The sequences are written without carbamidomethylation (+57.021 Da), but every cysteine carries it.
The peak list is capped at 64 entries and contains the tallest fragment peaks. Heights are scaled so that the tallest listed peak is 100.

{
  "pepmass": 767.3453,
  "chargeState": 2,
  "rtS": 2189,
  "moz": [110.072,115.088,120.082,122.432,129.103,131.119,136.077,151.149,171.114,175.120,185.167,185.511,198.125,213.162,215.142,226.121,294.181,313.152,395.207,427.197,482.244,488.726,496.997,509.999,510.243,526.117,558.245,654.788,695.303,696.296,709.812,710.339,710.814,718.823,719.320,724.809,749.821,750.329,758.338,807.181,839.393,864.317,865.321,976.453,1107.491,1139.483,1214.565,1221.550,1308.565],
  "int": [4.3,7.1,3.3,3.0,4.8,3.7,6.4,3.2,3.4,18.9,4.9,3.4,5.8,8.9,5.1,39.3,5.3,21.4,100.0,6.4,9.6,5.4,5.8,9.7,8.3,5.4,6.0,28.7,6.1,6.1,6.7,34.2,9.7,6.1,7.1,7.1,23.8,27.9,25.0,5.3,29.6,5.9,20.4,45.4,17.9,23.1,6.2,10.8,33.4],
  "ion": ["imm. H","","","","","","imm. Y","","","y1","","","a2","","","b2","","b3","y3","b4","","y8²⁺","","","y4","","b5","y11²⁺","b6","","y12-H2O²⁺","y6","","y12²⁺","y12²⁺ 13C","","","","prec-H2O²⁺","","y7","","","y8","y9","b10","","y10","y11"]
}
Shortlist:
1. PQSNMHETVDGYR, 0.99
PTMs: none
Molecular formula: C63H96N20O23S
Theoretical neutral mass: 1532.6678 Da
Precursor mass error: +5.4 ppm
Explained intensity: 71%
Cleavages seen: 10 of 12
From protein: Exocyst complex component 6 (EXOC6, Q8TAG9)
Location: 320-332
Species: Homo sapiens

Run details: The analysed material came from Homo sapiens. Ions fragmented via HCD.